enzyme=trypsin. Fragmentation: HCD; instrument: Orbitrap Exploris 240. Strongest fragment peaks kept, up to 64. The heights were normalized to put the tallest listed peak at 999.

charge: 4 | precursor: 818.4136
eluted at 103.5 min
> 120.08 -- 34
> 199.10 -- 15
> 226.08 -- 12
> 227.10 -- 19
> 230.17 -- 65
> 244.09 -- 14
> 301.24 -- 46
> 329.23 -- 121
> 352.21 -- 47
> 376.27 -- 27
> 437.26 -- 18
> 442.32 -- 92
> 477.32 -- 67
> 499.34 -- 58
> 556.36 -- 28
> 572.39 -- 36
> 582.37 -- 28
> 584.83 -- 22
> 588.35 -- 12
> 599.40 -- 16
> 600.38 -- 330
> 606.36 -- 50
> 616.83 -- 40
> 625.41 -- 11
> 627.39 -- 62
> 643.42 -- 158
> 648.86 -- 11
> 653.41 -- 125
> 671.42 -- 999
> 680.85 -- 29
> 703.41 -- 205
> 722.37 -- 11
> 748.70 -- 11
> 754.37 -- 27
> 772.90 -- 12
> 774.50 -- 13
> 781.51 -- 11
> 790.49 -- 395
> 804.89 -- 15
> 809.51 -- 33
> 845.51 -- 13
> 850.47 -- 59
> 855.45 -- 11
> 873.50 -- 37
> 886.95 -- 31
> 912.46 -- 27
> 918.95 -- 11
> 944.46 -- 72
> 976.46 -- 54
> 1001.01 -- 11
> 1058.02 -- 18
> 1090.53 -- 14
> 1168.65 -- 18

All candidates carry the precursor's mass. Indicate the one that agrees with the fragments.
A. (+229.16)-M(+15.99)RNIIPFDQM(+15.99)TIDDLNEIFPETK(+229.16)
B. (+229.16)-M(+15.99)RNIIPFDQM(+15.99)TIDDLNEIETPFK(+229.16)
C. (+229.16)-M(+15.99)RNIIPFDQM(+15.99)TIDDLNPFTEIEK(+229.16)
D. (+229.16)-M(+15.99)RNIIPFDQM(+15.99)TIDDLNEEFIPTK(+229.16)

Final answer: A, (+229.16)-M(+15.99)RNIIPFDQM(+15.99)TIDDLNEIFPETK(+229.16).

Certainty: 0.99
What each peak is: 120.08 [immonium F], 230.17 [cleaved tag], 352.21 [y4^2], 376.27 [y1], 437.26 [b5^2], 477.32 [y2], 588.35 [y3-H2O], 606.36 [y3], 616.83 [b8^2], 680.85 [b9^2], 703.41 [y4], 754.37 [b10^2], 804.89 [b11^2], 809.51 [b5-CH4SO], 845.51 [a5], 850.47 [y5], 873.50 [b5], 918.95 [b13^2], 976.46 [b14^2], 1168.65 [b8-CH4SO]